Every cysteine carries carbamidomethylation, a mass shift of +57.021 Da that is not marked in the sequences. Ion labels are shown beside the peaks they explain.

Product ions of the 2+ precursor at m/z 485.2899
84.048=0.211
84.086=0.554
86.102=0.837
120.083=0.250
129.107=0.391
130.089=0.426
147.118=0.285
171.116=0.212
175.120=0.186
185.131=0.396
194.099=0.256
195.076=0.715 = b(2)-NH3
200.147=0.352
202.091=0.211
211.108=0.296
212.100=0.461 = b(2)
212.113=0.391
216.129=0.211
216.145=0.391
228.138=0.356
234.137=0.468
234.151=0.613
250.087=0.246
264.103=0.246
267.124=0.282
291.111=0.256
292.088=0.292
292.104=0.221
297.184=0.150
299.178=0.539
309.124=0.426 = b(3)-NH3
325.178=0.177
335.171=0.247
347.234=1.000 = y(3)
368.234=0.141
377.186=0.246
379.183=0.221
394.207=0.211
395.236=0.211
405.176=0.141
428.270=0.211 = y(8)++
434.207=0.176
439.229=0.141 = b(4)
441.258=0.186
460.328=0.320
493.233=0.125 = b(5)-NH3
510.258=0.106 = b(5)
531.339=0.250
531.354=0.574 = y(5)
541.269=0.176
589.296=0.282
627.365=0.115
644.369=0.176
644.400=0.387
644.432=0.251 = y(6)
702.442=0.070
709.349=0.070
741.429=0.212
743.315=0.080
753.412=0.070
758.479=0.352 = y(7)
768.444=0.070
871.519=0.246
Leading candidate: NPNIAILSK (very strong, 99%)
Modified residues: none | Monoisotopic mass: 968.5655 Da | Precursor mass error: -0.2 ppm | Matched intensity: 24% | Backbone bonds with an ion: 6 of 8 | Observed mass: 968.565 Da

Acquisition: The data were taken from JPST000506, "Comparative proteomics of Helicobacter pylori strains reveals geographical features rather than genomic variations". The study profiles the whole proteomes of 7 Helicobacter pylori strains by LC-MS/MS. It searches the data against a non-redundant tryptic peptide database built from 52 sequenced H. pylori genomes, so that strains without a sequenced genome can also be analysed. Strains are clustered by proteome profile and compared with genome-based clustering, and phosphorylation sites are identified. Sample conditions: organism: Helicobacter pylori. Digestion of the proteins employed trypsin.